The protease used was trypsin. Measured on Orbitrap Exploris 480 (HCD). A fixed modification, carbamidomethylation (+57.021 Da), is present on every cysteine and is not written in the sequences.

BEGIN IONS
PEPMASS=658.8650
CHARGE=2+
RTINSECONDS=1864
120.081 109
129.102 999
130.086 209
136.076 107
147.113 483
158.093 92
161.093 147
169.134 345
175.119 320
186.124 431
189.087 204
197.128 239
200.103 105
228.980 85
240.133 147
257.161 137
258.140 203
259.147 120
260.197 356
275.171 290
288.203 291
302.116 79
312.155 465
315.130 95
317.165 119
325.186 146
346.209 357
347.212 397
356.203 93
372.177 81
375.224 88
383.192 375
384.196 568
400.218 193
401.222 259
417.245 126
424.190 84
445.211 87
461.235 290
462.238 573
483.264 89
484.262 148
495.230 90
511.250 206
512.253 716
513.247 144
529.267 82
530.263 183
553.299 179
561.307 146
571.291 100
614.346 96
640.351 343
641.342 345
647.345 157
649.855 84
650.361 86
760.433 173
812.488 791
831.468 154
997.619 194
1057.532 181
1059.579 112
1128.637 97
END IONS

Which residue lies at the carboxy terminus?
Lysine, written K.

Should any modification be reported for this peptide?
Yes. Present: deamidation on N10.

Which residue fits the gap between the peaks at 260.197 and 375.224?
The gap equals 115.027 and corresponds to asparagine (N) with deamidation, which has a residue mass of 115.027.

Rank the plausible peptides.
TSMGKPVQIN[Deamidated]LK
Conf.: 95%

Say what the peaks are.
147.11	y1+
260.20	y2+
375.22	y3+
812.49	y7+
1128.64	y10+
189.09	b2+
1057.53	b10+
529.27	b10++
129.10	y1-H2O+
130.09	y1-NH3+
302.12	b3-H2O+
161.09	a2+
649.86	p-H2O++
317.17	MGK internal
325.19	PVQ internal
553.30	PVQIN[Deamidated] internal
650.36	p-H2O++ 13C

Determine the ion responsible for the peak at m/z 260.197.
At m/z 260.197: y2+, corresponding to the last 2 residues (LK), charge 1+.

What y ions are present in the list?
y1, y2, y3, y7 and y10.

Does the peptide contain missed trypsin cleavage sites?
There are none.